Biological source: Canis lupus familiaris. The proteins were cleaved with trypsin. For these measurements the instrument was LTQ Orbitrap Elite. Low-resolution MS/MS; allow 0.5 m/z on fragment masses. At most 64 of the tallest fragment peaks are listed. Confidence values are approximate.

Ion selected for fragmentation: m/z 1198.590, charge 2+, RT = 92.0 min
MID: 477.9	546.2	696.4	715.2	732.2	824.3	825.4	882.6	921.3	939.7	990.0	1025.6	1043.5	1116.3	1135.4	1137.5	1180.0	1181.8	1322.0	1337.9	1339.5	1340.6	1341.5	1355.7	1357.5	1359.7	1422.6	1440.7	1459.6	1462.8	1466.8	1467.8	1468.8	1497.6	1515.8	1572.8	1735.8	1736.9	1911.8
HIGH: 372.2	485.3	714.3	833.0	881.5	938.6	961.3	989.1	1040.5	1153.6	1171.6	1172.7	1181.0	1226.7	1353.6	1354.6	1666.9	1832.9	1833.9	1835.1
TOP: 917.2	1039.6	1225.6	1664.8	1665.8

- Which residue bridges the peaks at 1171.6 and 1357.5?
  gap=185.9; residue=tryptophan (W); residue mass=186.1

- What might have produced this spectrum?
  C[Carbamidomethyl]SATGSPAPTLQWTGGPGGQIPQK
P(correct): 99%

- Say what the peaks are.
  y16 isotope 1665.8
y16 1664.8
y11 1039.6
y12 1225.6
y18++ 917.2
y18 1832.9
y12 isotope 1226.7
y10 938.6
y18 isotope 1833.9
y11 isotope 1040.5
y13 1353.6
y3 372.2
b12-H2O 1153.6
y13 isotope 1354.6
y9 881.5
b12 1171.6
b8-H2O 714.3
y4 485.3
y20++ 989.1
y16++ 833.0
b12 isotope 1172.7
b13 1357.5
b8 732.2
y10 isotope 939.7
b20 1911.8
b15-H2O 1497.6
b11 1043.5
b14-H2O 1440.7
y14 1466.8
b16 1572.8
b8-H2O isotope 715.2
b11-H2O 1025.6
y9 isotope 882.6
b6-H2O 546.2
y8 824.3
y17 1735.8
b15 1515.8
b13-NH3 1340.6
b13-H2O 1339.5

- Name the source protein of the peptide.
  Basement membrane-specific heparan sulfate proteoglycan core protein (HSPG2, A0A8C0RAX9), residues 1826 to 1849; the same sequence is also encoded elsewhere (other genes: 1).

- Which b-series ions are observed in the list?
  b8, b11, b12, b13, b15, b16 and b20.